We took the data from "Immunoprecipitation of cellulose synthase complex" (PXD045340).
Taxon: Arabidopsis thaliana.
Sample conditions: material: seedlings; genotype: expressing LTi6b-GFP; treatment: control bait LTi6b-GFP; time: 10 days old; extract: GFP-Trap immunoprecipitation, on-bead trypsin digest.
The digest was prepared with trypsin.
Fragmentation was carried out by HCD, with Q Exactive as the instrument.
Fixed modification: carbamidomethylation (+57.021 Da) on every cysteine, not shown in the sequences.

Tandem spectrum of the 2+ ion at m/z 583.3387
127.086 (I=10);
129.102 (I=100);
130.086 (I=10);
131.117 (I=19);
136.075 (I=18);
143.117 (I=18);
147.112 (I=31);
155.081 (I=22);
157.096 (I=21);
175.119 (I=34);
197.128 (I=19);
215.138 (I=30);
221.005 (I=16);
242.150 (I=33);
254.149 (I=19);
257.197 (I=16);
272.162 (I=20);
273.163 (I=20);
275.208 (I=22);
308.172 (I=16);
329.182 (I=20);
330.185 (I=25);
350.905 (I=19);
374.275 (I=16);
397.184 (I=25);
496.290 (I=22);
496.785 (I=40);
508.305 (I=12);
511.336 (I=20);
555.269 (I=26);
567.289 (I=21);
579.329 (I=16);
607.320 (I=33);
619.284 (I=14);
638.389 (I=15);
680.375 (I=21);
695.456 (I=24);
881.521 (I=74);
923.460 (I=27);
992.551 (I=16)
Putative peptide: (+43.01)-LQGEIAHVKK
Conf.: 0.90
Runners-up: none found
Modified residues: carbamylation on the N-terminus; Molecular formula: C51H88N16O15; Calculated monoisotopic mass: 1164.6615 Da; Precursor error: +1.1 ppm; Bond coverage: 7 of 9; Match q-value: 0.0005; From protein: Keratin, type II cytoskeletal 2 epidermal (KRT2, P35908); Species: Homo sapiens; Precursor neutral mass: 1164.663 Da
Fragment matches:
129.10,a1+
130.09,y1-NH3+
147.11,y1+
157.10,b1+
257.20,y2-H2O+
275.21,y2+
308.17,internal AHV
374.28,y3+
496.29,y9-H2O++
496.79,y9-NH3++
511.34,y4+
695.46,y6+
881.52,y8+
992.55,y9-NH3+